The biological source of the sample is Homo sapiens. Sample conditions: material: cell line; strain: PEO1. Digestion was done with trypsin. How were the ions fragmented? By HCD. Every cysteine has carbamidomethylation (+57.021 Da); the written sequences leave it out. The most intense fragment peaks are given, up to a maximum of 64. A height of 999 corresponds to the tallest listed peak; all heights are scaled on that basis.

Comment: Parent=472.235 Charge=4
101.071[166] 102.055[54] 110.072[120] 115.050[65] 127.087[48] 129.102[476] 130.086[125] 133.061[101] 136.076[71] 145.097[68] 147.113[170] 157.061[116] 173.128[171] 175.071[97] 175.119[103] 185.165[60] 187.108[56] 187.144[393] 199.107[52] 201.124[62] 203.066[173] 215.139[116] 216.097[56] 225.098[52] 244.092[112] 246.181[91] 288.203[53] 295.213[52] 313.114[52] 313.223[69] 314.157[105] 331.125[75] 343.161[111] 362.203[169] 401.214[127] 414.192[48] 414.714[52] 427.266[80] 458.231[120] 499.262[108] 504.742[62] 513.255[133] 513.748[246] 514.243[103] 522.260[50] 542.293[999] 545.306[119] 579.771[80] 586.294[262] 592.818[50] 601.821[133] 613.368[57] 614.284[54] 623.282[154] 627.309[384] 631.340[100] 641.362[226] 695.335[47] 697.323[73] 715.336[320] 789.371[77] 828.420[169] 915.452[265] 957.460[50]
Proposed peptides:
#1 KALGGDVSDQSLESHSQK [99%]
Molecular formula: C77H128N24O31
Explained intensity: 69%
From protein: G patch domain-containing protein 8 (GPATCH8, Q9UKJ3)
Residues: 484-501
Taxon: Homo sapiens
Measured neutral mass: 1884.911 Da
Order not fixed by the main ion series: K1-L3, S16-Q17
Fragment assignments:
101.071[166][Imm-Q] 102.055[54][Imm-E] 110.072[120][Imm-H] 115.050[65][internal-GG] 127.087[48][?] 129.102[476][y1-H2O] 130.086[125][y1-NH3] 133.061[101][?] 136.076[71][?] 145.097[68][?] 147.113[170][y1] 157.061[116][?] 173.128[171][internal-SL-CO] 175.071[97][internal-SD-CO] 175.119[103][?] 185.165[60][?] 187.108[56][internal-VS] 187.144[393][?] 199.107[52][?] 201.124[62][internal-SL] 203.066[173][internal-SD] 215.139[116][?] 216.097[56][internal-QS] 225.098[52][internal-SH] 244.092[112][internal-DQ] 246.181[91][?] 288.203[53][?] 295.213[52][b3-H2O] 313.114[52][internal-SDQ-H2O] 313.223[69][b3] 314.157[105][?] 331.125[75][internal-SDQ] 343.161[111][internal-LGGD] 362.203[169][y3] 401.214[127][?] 414.192[48][?] 414.714[52][y7²⁺] 427.266[80][b5] 458.231[120][y8²⁺] 499.262[108][y4] 504.742[62][?] 513.255[133][y9-H2O²⁺] 513.748[246][y9-NH3²⁺] 514.243[103][?] 522.260[50][y9²⁺] 542.293[999][b6] 545.306[119][?] 579.771[80][y10²⁺] 586.294[262][y5] 592.818[50][?] 601.821[133][?] 613.368[57][a7] 614.284[54][y11-H2O²⁺] 623.282[154][y11²⁺] 627.309[384][?] 631.340[100][?] 641.362[226][b7] 695.335[47][?] 697.323[73][y6-H2O] 715.336[320][y6] 789.371[77][?] 828.420[169][y7] 915.452[265][y8] 957.460[50][?]